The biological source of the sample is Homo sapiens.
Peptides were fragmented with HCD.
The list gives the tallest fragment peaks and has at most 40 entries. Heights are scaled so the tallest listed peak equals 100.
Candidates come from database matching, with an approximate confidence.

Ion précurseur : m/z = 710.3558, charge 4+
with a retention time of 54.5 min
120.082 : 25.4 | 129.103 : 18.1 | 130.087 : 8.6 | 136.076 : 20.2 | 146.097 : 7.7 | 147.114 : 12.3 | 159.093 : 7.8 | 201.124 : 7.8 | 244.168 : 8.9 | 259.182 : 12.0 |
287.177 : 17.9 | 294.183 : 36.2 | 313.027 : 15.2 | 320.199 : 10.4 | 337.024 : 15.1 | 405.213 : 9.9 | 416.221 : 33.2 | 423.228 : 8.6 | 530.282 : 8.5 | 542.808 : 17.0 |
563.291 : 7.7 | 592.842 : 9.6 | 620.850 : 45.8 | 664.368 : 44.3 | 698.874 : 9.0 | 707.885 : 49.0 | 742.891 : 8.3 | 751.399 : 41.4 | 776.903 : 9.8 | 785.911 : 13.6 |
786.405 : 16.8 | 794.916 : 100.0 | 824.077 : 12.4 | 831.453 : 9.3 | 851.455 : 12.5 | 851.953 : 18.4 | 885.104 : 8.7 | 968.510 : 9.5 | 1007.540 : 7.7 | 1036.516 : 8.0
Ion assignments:
y10(2+)	542.808
y12(2+) +GV	620.850
y13(2+) +S	664.368
y14(2+) +S	707.885
y15(2+) +S	751.399
y16(2+) +S	794.916
y16(3+)	530.282
y17(2+) +I	851.455
y19(2+) +SF	968.510
y14-H2O(2+)	698.874
y15-NH3(2+)	742.891
y16-H2O(2+)	785.911
y16-NH3(2+)	786.405
int(IS)	201.124
imm(F)	120.082
y17(2+) 13C	851.953
Potential peptides:
1. C[Carbamidomethyl]LAPSTLC[Carbamidomethyl]SFISSSSGVSGVGAERRPR [fairly high, 90%]
PTMs: carbamidomethylation on C1 and carbamidomethylation on C8
Molecular formula: C117H196N38O40S2
Theoretical neutral mass: 2837.3912 Da
Precursor error: +1.0 ppm
Intensity explained: 58%
Backbone bonds with an ion: 8 of 26
Order taken from the database: C1-C8, S9-F10, G16-V17, S18-R27